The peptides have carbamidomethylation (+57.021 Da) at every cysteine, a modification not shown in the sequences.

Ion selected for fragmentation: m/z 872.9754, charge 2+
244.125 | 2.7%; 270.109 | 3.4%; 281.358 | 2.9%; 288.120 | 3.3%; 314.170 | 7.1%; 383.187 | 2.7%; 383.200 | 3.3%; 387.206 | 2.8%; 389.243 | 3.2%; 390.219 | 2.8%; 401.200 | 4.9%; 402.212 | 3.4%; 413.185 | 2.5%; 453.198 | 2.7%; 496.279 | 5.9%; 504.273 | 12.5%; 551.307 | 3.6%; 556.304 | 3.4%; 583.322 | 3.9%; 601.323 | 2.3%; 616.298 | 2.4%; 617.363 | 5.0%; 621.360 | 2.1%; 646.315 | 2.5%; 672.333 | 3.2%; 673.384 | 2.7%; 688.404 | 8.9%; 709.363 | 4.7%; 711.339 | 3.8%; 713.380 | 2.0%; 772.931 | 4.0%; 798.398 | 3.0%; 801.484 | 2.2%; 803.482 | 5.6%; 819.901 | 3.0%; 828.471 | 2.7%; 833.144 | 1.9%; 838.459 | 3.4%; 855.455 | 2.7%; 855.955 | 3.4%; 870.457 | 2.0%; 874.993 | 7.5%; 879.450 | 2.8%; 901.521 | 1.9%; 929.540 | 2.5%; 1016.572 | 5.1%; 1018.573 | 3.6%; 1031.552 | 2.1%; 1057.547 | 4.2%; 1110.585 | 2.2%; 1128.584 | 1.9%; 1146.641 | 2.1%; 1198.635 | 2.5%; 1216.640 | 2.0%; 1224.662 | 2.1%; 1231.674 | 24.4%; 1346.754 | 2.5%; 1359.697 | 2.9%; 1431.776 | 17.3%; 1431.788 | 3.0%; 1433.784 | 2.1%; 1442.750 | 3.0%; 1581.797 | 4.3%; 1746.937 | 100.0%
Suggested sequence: AEISISQSQLALDKNK (almost certain)
Calculated monoisotopic mass: 1743.9367 Da; Precursor mass error: -0.2 ppm; Bonds covered: 12 of 15; Protein: Outer membrane protein TolC (SAMN05444388_104238, A0A1M5MND3); Protein positions: 308-323; Precursor neutral mass: 1743.936 Da; Specificity: one end was not made by the enzyme; Order taken from the database: A1-E2, K14-K16
Identified fragments: 389.243 -> y3+; 504.273 -> y4+; 617.363 -> y5+; 688.404 -> y6+; 801.484 -> y7+; 929.540 -> y8+; 1016.572 -> y9+; 1231.674 -> y11+; 1431.776 -> y13+; 772.931 -> y14++; 314.170 -> b3+; 401.200 -> b4+; 601.323 -> b6+; 1057.547 -> b10+; 1128.584 -> b11+; 244.125 -> y2-NH3+; 383.187 -> b4-H2O+; 496.279 -> b5-H2O+; 798.398 -> b8-H2O+; 1110.585 -> b11-H2O+; 1224.662 -> b12-NH3+; 1581.797 -> b15-NH3+

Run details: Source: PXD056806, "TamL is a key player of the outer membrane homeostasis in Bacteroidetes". Organism: Flavobacterium johnsoniae. Sample conditions: medium: CYE medium. Protease for the digest: trypsin. Spectrometer: timsTOF Pro.